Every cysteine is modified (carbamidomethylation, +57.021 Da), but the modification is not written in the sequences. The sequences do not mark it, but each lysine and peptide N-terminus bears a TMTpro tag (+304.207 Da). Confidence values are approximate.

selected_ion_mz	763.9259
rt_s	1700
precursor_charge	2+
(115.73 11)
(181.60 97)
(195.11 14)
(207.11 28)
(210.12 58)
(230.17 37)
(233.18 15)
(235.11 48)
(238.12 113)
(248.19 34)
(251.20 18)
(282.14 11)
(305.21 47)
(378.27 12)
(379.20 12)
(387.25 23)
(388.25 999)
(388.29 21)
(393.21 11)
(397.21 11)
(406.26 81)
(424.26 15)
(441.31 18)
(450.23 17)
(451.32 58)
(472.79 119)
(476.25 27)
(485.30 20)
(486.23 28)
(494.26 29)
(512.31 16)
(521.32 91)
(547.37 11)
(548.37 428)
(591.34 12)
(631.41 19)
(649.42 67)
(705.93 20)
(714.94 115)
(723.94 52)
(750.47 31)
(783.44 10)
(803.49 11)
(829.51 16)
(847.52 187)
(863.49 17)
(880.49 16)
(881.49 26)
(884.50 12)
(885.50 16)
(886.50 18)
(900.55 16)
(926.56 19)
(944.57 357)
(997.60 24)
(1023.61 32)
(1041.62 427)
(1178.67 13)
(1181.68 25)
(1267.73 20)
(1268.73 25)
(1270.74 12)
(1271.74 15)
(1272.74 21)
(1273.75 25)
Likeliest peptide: T[Phospho]PPPTTPK (prob. 99%)
Mods: phosphorylation on T1
Chemical formula: C54[13C]14H114N11[15N]4O21P
Precursor error: -2.0 ppm
Bond coverage: 7 of 7
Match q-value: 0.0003
From protein: Synaptopodin 2-like protein (Synpo2l, Q8BWB1)
Precursor neutral mass: 1525.837 Da
Order not fixed by the main ion series: none
Marked peaks: {"195.11": "internal PP", "305.21": "intact tag", "393.21": "internal PPPT", "397.21": "internal PPTT", "424.26": "y5²⁺", "451.32": "y1", "472.79": "y6²⁺", "485.30": "b2-H3PO4", "486.23": "b1", "494.26": "internal PPPTT", "512.31": "y7-H2O²⁺", "521.32": "y7²⁺", "548.37": "y2", "631.41": "y3-H2O", "649.42": "y3", "714.94": "precursor-H3PO4²⁺", "750.47": "y4", "829.51": "y5-H2O", "847.52": "y5", "926.56": "y6-H2O", "944.57": "y6", "1023.61": "y7-H2O", "1041.62": "y7"}

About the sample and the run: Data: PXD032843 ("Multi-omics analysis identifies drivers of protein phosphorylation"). The biological source of the sample is Mus musculus. Conditions of this sample: strain: Collaborative Cross strains (mixed in multiplex); material: heart; treatment: fasted 6 hours; extract: Fe-NTA phosphopeptide enrichment; multiplexed samples: male and female mice of 58 Collaborative Cross strains plus pooled reference. Digested with trypsin. The peptide ions were fragmented by HCD.